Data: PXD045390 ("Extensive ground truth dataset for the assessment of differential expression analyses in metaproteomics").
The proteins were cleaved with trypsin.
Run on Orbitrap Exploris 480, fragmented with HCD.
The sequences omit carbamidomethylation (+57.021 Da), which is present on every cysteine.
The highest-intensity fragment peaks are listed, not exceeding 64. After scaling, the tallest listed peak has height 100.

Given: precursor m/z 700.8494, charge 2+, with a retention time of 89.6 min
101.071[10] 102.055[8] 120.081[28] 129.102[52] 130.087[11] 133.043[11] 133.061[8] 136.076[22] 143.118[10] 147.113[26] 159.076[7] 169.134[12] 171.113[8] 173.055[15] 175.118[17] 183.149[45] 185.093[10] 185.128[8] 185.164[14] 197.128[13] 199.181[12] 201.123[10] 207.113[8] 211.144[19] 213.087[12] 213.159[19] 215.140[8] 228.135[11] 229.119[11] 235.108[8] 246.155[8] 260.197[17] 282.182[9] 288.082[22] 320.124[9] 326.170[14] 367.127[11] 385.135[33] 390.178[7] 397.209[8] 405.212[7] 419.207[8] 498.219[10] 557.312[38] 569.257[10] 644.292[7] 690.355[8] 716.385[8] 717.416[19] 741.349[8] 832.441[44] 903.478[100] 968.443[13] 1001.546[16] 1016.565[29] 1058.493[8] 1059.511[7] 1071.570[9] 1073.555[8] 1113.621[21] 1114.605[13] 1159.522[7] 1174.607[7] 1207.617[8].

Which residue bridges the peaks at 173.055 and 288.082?
The gap is 115.027, which matches aspartate (D), residue mass 115.027.

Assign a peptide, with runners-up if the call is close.
GDDPIADSEQILK, 99%

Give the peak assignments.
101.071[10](imm Q) 102.055[8](imm E) 120.081[28](?) 129.102[52](y1-H2O+) 130.087[11](y1-NH3+) 133.043[11](?) 133.061[8](?) 136.076[22](?) 143.118[10](?) 147.113[26](y1+) 159.076[7](?) 169.134[12](?) 171.113[8](?) 173.055[15](b2+) 175.118[17](?) 183.149[45](int PI-CO) 185.093[10](int DP-CO) 185.128[8](int IA) 185.164[14](?) 197.128[13](?) 199.181[12](?) 201.123[10](?) 207.113[8](?) 211.144[19](int PI) 213.087[12](int DP) 213.159[19](?) 215.140[8](?) 228.135[11](?) 229.119[11](?) 235.108[8](?) 246.155[8](?) 260.197[17](y2+) 282.182[9](int PIA) 288.082[22](b3+) 320.124[9](?) 326.170[14](int DPI) 367.127[11](b4-H2O+) 385.135[33](b4+) 390.178[7](?) 397.209[8](int DPIA) 405.212[7](?) 419.207[8](?) 498.219[10](b5+) 557.312[38](y10++) 569.257[10](b6+) 644.292[7](?) 690.355[8](?) 716.385[8](?) 717.416[19](y6+) 741.349[8](?) 832.441[44](y7+) 903.478[100](y8+) 968.443[13](?) 1001.546[16](?) 1016.565[29](y9+) 1058.493[8](?) 1059.511[7](?) 1071.570[9](?) 1073.555[8](?) 1113.621[21](y10+) 1114.605[13](?) 1159.522[7](?) 1174.607[7](?) 1207.617[8](?).

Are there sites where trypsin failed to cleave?
There are none.